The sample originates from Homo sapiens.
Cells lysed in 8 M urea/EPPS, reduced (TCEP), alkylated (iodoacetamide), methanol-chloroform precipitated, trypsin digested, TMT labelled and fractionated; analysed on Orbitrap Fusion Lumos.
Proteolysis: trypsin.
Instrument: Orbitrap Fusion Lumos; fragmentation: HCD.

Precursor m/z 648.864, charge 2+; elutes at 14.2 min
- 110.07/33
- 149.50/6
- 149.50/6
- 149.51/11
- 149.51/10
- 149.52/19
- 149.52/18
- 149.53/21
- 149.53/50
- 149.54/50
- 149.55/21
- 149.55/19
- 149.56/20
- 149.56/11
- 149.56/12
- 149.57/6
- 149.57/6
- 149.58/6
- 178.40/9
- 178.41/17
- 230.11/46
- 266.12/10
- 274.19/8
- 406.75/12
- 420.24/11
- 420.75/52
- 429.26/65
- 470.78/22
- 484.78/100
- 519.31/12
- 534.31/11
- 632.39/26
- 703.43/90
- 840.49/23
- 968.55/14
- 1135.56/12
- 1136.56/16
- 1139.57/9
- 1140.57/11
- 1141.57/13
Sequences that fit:
- (tmtpro)-DVLAHQVPN (prob. 0.99)
Intensity explained: 47%
Source protein: Ribosome biogenesis protein NOP53 (NOP53, Q9NZM5)
Protein positions: 133-141
Measured neutral mass: 1295.713 Da
Order not fixed by the main ion series: P8-N9
Fragment assignments:
- 484.78: b6^2
- 703.43: b4
- 420.75: b5^2
- 230.11: y2
- 110.07: imm(H)
- 632.39: b3
- 840.49: b5
- 968.55: b6
- 519.31: b2
- 534.31: b7^2
- 420.24: b1
- 266.12: internal-HQ